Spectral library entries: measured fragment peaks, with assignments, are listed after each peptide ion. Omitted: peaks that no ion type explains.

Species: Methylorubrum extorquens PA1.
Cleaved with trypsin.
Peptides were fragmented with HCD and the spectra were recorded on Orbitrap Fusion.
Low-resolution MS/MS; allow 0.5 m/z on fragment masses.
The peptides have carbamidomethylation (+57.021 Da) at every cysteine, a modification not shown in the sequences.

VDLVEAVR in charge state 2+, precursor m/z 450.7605
- 157.07 = 76 = y_1-H2O
- 175.18 = 233 = y_1
- 187.07 = 246 = a_2
- 215.09 = 420 = b_2
- 257.19 = 50 = y_2-NH3
- 300.16 = 58 = a_3
- 327.32 = 47 = y_3-H2O
- 328.21 = 318 = b_3
- 345.23 = 262 = y_3
- 474.30 = 999 = y_4
- 475.41 = 144 = y_4 M+1
- 573.45 = 793 = y_5
- 574.48 = 220 = y_5 M+1
- 686.55 = 444 = y_6
- 687.54 = 239 = y_6 M+1
- 801.56 = 286 = y_7
- 802.52 = 96 = y_7 M+1
Match probability: 99%

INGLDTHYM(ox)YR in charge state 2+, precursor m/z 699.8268
- 175.24 = 105 = y_1
- 228.10 = 127 = b_2
- 285.08 = 278 = b_3
- 338.18 = 91 = y_2
- 370.43 = 158 = a_4
- 485.29 = 202 = y_3
- 496.32 = 166 = b_5-NH3
- 501.32 = 105 = y_7++
- 643.51 = 999 = y_10++
- 648.63 = 471 = y_4
- 649.76 = 217 = y_4 M+1
- 691.09 = 560 = prec-H2O++
- 785.57 = 210 = y_5
- 886.56 = 304 = y_6
- 1001.55 = 184 = y_7
- 1171.69 = 197 = y_9
Match probability: 99%

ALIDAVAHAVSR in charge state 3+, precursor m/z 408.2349
- 157.12 = 999 = a_2 or y_1-H2O
- 175.18 = 92 = y_1
- 185.12 = 260 = b_2
- 262.12 = 75 = y_2
- 280.25 = 45 = b_3-H2O
- 285.26 = 479 = y_5++
- 320.82 = 378 = y_6++
- 361.18 = 139 = y_3
- 362.21 = 38 = y_3 M+1
- 370.38 = 146 = y_7++
- 406.03 = 337 = y_8++
- 413.36 = 33 = b_4
- 432.34 = 378 = y_4
- 433.36 = 123 = y_4 M+1
- 463.50 = 439 = y_9++
- 466.37 = 34 = b_5-H2O
- 520.14 = 196 = y_10++
- 569.45 = 404 = y_5
- 640.49 = 547 = y_6
- 739.50 = 131 = y_7
- 740.57 = 57 = y_7 M+1
- 810.70 = 59 = y_8
- 925.67 = 81 = y_9
- 926.54 = 61 = y_9 M+1
Match probability: 99%